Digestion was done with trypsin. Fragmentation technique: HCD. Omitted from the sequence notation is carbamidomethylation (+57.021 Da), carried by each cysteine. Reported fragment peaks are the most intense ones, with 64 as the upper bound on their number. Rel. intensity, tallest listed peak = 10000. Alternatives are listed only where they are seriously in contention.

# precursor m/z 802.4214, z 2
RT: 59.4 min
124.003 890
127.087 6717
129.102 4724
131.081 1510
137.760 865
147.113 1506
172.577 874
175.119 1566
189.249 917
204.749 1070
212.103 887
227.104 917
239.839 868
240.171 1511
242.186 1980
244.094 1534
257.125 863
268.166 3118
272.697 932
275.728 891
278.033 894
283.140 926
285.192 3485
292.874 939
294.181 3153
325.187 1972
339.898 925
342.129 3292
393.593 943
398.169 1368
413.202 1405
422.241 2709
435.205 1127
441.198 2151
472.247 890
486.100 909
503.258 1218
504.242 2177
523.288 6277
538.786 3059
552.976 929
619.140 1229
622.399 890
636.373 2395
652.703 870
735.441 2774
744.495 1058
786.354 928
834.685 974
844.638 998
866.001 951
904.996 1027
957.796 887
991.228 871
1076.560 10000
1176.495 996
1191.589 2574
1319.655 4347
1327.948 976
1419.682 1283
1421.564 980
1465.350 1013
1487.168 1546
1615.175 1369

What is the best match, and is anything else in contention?
(+43.01)-LKGADPEDVITGAFK (98%)

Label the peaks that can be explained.
a1+ at 129.10, y1+ at 147.11, int(PE) at 227.10, int(GAD) at 244.09, b2-NH3+ at 268.17, b2+ at 285.19, y2+ at 294.18, b3-NH3+ at 325.19, int(DPE) at 342.13, y4+ at 422.24, b8++ at 435.21, int(PEDV) at 441.20, y5+ at 523.29, y10++ at 538.79, y6+ at 636.37, y7+ at 735.44, y10+ at 1076.56, y11+ at 1191.59, y13+ at 1319.66